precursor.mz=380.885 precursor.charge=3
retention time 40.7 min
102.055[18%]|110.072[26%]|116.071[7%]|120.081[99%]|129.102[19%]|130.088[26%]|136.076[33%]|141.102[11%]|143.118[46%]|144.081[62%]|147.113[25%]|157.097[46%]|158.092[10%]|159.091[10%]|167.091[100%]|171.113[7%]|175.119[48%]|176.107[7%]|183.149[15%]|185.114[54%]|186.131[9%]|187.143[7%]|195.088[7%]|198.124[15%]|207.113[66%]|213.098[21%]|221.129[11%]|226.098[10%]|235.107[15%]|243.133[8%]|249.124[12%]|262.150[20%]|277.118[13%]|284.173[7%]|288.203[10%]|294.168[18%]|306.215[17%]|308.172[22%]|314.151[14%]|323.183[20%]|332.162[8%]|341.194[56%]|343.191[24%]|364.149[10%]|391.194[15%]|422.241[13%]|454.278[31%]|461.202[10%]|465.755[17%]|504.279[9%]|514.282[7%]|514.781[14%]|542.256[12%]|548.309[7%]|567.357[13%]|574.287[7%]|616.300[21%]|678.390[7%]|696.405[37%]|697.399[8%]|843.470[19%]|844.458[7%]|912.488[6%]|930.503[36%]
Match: LPSFELLH[+57.0215]K
Match confidence: moderate, 75%
Next best: none found
Measured neutral mass: 1139.633 Da
Fragment annotation: 147.11 -> y1, 341.19 -> y2, 454.28 -> y3, 567.36 -> y4, 696.41 -> y5, 843.47 -> y6, 422.24 -> y6(2+), 930.50 -> y7, 465.76 -> y7(2+), 514.28 -> y8(2+), 343.19 -> y8(3+), 574.29 -> b5, 129.10 -> y1-18, 130.09 -> y1-17, 323.18 -> y2-18, 678.39 -> y5-18, 912.49 -> y7-18, 183.15 -> a2, 314.15 -> int. PSF-18, 332.16 -> int. PSF, 364.15 -> int. SFE, 461.20 -> int. PSFE, 102.06 -> imm(E), 110.07 -> imm(H), 120.08 -> imm(F)

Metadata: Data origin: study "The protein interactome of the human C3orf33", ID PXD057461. organism=Homo sapiens. Recorded for this sample: strain: U2OS; material: cells; genotype: stable expression of 3xFlag-tagged C3orf33; treatment: anti-Flag affinity purification; medium: DMEM high glucose with 10% FBS; extract: anti-Flag bead eluate (3xFlag peptide competition). Enzyme used for proteolysis: trypsin. The peptides were measured on Q Exactive.